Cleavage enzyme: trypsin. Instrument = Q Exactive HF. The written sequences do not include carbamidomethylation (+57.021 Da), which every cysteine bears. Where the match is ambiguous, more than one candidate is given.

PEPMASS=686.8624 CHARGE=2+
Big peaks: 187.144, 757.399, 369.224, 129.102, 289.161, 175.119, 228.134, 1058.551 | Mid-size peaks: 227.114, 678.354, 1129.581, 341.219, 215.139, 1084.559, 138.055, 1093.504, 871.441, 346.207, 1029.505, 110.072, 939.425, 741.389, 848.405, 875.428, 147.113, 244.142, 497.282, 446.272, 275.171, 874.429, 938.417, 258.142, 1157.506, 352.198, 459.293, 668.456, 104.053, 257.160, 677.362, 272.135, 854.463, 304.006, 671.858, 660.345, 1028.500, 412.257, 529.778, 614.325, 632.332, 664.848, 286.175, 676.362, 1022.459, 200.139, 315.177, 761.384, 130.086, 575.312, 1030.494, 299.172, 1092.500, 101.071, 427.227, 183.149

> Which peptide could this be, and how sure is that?
1) SRAPLSEITENR (very strong, 99%)

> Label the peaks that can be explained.
289.161 [y2]; 175.119 [y1]; 1058.551 [y9]; 227.114 [b2-NH3]; 678.354 [precursor-NH3^2+]; 1129.581 [y10]; 1084.559 [b10]; 741.389 [b7]; 848.405 [y7]; 244.142 [b2]; 272.135 [y2-NH3]; 854.463 [b8]; 529.778 [y9^2+]; 614.325 [y5-H2O]; 632.332 [y5]; 315.177 [b3]; 761.384 [y6]
Apparently also in the isolation window: LGSNENPYGAPPR [z=2] - 258.142 [b3]; 369.224 [y3]; 497.282 [y5]; 660.345 [y6]; 757.399 [y7]; 871.441 [y8]